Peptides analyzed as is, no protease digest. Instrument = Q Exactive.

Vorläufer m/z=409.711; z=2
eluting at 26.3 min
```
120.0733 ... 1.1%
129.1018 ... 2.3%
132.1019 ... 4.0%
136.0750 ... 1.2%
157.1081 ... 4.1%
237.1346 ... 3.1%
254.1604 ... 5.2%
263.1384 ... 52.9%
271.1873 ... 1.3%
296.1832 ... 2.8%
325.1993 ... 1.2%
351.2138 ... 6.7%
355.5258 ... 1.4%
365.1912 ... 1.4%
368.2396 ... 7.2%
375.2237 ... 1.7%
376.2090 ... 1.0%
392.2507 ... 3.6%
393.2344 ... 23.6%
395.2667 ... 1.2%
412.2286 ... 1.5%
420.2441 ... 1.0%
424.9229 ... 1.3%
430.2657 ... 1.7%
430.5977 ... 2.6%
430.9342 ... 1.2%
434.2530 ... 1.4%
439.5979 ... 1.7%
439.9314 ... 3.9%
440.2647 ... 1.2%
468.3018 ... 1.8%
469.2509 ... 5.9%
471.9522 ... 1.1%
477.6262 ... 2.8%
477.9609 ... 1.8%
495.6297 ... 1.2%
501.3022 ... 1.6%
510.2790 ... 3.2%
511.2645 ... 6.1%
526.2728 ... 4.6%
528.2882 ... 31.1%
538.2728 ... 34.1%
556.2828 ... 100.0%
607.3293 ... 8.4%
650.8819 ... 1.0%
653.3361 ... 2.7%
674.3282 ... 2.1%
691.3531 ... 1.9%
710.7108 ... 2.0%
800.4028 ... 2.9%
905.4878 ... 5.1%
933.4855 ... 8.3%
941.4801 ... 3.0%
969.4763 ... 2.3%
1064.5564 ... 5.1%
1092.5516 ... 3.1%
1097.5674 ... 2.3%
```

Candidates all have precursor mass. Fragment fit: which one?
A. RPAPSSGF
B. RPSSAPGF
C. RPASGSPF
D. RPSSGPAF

Answer: C
Series b and y, matched ions: 3 for A, 2 for B, 7 for C and 2 for D.

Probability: 0.99
Assigned peaks:
b2-NH3 237.1346
b2 254.1604
y2 263.1384
b3 325.1993
b4 412.2286
b5 469.2509
a6 528.2882
b6-H2O 538.2728
b6 556.2828
b7 653.3361